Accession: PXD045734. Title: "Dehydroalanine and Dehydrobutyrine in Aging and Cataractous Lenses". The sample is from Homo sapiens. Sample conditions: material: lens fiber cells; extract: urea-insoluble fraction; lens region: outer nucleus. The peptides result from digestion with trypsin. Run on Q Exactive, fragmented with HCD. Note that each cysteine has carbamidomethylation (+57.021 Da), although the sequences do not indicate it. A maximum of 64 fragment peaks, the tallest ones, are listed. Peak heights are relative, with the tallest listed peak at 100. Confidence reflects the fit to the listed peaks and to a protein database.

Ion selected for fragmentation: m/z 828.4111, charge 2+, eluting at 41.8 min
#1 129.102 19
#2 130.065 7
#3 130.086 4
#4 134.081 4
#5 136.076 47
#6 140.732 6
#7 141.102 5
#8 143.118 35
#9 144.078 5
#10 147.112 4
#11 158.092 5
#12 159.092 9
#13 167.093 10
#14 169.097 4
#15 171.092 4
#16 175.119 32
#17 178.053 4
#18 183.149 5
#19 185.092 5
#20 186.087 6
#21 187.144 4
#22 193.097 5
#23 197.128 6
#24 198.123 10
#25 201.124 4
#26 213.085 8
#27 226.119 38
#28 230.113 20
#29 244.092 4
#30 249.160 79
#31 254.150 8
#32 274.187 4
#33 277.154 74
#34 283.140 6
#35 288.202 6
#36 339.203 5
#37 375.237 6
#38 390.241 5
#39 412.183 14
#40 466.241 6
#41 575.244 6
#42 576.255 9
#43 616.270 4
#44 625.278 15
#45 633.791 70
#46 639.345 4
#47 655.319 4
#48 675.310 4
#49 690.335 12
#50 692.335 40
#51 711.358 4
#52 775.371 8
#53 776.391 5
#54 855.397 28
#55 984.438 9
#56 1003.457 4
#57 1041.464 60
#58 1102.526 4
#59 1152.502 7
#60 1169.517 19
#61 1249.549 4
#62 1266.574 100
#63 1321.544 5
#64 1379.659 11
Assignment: YILPQGEYPEYQR
Estimated confidence: 0.99
Chemical formula: C77H110N18O23
Share of listed intensity explained: 74%
Backbone bonds with an ion: 9 of 12
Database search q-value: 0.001
Protein: Gamma-crystallin S (CRYGS, P22914)
Species: Homo sapiens
Measured neutral mass: 1654.808 Da
Specificity: one end was not made by the enzyme
Ions assigned: 175.119 = y1 | 466.241 = y3 | 692.335 = y5 | 855.397 = y6 | 984.438 = y7 | 1041.464 = y8 | 1169.517 = y9 | 1266.574 = y10 | 633.791 = y10^2 | 1379.659 = y11 | 690.335 = y11^2 | 277.154 = b2 | 390.241 = b3 | 158.092 = y1-NH3 | 675.310 = y5-NH3 | 1152.502 = y9-NH3 | 576.255 = y9-H2O^2 | 1249.549 = y10-NH3 | 625.278 = y10-NH3^2 | 249.160 = a2 | 186.087 = QG internal | 198.123 = PQ-CO internal | 226.119 = PQ internal | 283.140 = PQG internal | 339.203 = LPQ internal | 412.183 = PQGE internal | 575.244 = PQGEY internal | 136.076 = imm. Y